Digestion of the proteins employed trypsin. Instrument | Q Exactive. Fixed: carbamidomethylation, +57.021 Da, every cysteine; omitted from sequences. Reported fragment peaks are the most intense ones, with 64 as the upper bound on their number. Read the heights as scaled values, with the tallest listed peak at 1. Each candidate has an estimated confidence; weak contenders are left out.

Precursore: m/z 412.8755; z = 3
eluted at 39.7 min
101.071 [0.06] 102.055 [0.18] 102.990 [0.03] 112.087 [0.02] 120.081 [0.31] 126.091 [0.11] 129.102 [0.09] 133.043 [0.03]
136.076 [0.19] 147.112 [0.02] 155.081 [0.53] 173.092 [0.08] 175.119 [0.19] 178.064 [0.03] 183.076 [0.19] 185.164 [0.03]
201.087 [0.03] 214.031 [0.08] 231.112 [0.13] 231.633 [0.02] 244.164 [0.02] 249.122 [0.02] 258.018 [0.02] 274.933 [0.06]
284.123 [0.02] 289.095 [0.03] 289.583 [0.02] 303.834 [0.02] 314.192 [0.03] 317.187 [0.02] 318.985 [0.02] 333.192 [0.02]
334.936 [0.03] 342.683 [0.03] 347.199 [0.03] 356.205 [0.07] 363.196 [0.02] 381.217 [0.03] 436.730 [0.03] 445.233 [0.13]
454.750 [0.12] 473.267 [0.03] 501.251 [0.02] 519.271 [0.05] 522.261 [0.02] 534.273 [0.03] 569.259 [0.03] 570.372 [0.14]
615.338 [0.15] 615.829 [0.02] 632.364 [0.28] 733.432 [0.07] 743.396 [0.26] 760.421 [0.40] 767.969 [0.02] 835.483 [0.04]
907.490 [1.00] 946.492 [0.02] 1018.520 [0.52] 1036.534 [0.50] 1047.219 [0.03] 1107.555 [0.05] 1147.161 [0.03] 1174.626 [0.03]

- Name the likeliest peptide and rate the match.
  1. EAEFQK[+42.0106]MRR	99%

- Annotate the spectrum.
  101.071 (imm(Q)) | 102.055 (a1) | 112.087 (imm(R-NH3)) | 120.081 (imm(F)) | 126.091 (imm(K(ac)-NH3)) | 173.092 (a2) | 175.119 (y1) | 183.076 (b2-H2O) | 201.087 (b2) | 231.633 (y3 2+) | 314.192 (y2-NH3) | 445.233 (y3-NH3) | 615.338 (y4-NH3) | 632.364 (y4) | 743.396 (y5-NH3) | 760.421 (y5) | 907.490 (y6) | 1018.520 (y7-H2O) | 1036.534 (y7)

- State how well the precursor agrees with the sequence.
  The calculated m/z comes out at 412.8766, for an error of -2.8 ppm.

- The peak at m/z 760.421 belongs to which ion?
  m/z 760.421 is assigned as y5, that is, the last 5 residues (QKMRR), charge 1+.